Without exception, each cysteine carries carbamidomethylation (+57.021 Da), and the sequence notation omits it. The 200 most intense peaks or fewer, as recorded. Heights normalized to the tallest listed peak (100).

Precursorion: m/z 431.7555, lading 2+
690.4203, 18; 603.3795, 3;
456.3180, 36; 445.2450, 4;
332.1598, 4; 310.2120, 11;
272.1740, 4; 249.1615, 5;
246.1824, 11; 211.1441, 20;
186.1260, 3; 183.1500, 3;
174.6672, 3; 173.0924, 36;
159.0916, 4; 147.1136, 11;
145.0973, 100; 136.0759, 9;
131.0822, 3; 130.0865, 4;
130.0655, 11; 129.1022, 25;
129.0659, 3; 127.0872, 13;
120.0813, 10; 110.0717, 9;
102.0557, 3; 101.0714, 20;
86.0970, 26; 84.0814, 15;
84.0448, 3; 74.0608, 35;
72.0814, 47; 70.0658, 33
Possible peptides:
  TASFPLVK: 0.99
Theoretical neutral mass: 861.4960 Da
Intensity explained: 83%
Backbone bonds with an ion: 5 of 7
Observed mass: 861.496 Da
Residues the ladder does not order: T1-A2, P5-L6
Peak annotations: 145.0973 is a2, 72.0814 is immonium V, 173.0924 is b2, 456.3180 is y4, 74.0608 is a1, 70.0658 is immonium P, 86.0970 is immonium L/I, 129.1022 is y1-H2O, 211.1441 is internal PL, 690.4203 is y6, 84.0814 is immonium K-NH3, 310.2120 is internal PLV, 147.1136 is y1, 246.1824 is y2, 120.0813 is immonium F, 445.2450 is internal SFPL, 130.0865 is y1-NH3, 332.1598 is internal SFP, 603.3795 is y5, 183.1500 is internal PL-CO

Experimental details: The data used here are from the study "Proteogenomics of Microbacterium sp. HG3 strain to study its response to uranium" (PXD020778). The specimen is from Microbacterium sp. Experimental condition: strain: HG3. Proteins were proteolysed with trypsin. Acquisition was done on Q Exactive HF.